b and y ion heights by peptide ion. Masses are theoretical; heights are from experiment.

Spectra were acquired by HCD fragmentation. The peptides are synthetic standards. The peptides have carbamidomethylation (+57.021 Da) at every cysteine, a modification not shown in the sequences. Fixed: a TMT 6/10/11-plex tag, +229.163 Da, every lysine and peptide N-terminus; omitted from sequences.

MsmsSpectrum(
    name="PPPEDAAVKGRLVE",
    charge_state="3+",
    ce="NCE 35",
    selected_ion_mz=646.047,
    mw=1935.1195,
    mzs=[148.060,247.129,327.223,360.213,424.276,465.800,515.335,516.314,550.853,573.336,586.372,643.885,650.371,682.403,710.914,756.933,765.398,805.459,836.435,845.506,907.472,930.593,1171.736,1512.858,1609.911],
    intensities=[7,3,9,1,2,2,2,7,4,6,100,12,8,7,4,9,46,31,4,3,5,2,3,2,2],
    label=["y(1)","y(2)","b(1)","y(3)","b(2)","y(6)(2+)","y(7)(2+)","y(4)","y(8)(2+)","y(5)","y(9)(2+)","y(10)(2+)","b(4)","b(9)(2+)","b(10)(2+)","y(12)(2+)","b(5)","y(13)(2+)","b(6)","b(12)(2+)","b(7)","y(6)","y(9)","y(12)","y(13)"]
)

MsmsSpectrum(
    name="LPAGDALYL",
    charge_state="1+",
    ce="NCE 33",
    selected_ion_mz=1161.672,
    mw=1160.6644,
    mzs=[295.165,343.254,440.307,511.344,568.366,683.393,754.430,819.425,867.514,1030.577],
    intensities=[2,100,8,15,7,75,42,29,43,20],
    label=["y(2)","b(1)","b(2)","b(3)","b(4)","b(5)","b(6)","y(8)","b(7)","b(8)"]
)

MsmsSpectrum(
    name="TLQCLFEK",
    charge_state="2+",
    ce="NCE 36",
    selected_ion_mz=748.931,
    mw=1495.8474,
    mzs=[331.218,376.276,444.302,505.318,572.361,652.387,732.391,765.471,845.475,925.501,992.544,1053.560,1121.586,1166.644],
    intensities=[96,100,70,56,83,92,62,53,60,73,48,53,53,56],
    label=["b(1)","y(1)","b(2)","y(2)","b(3)","y(3)","b(4)","y(4)","b(5)","y(5)","b(6)","y(6)","b(7)","y(7)"]
)